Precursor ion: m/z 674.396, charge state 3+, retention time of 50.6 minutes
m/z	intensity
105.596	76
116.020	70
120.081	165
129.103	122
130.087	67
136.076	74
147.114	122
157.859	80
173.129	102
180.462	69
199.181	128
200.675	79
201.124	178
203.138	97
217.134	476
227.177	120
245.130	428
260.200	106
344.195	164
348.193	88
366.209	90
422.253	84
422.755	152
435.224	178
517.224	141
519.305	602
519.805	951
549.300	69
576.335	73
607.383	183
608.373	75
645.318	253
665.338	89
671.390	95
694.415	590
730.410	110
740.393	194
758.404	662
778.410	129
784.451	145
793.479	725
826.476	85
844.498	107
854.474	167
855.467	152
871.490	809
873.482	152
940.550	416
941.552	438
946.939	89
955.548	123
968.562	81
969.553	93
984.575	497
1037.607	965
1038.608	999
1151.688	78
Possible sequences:
* LSSNDKILLPFVSSFLIK - 99%
Mods: none
Elemental formula: C96H157N21O26
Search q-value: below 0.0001
Measured neutral mass: 2020.166 Da
Residues the ladder does not order: L1-S2, S3-D5, S14-L16
Annotated peaks:
120.081  immonium F
129.103  y1-H2O
130.087  y1-NH3
147.114  y1
173.129  a2
199.181  internal-IL-CO
201.124  b2
217.134  internal-PF-CO
227.177  internal-IL
245.130  internal-PF
260.200  y2
344.195  internal-PFV
348.193  internal-SFL
435.224  internal-SSFL
517.224  b5
519.305  y9++
607.383  y5
645.318  b6
694.415  y6
730.410  a7
740.393  b7-H2O
758.404  b7
793.479  y7
854.474  b8-NH3
871.490  b8
940.550  y8
941.552  y8 13C
984.575  b9
1037.607  y9
1038.608  y9 13C

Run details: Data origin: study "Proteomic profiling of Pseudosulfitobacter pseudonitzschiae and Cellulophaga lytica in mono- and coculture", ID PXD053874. The study covers Cellulophaga lytica and Pseudosulfitobacter pseudonitzschiae. Experimental condition: material: cells from agar colonies; medium: RMAR agar (1.2% agar). Digestion protease: trypsin. Instrument = Orbitrap Exploris 480; fragmentation = HCD.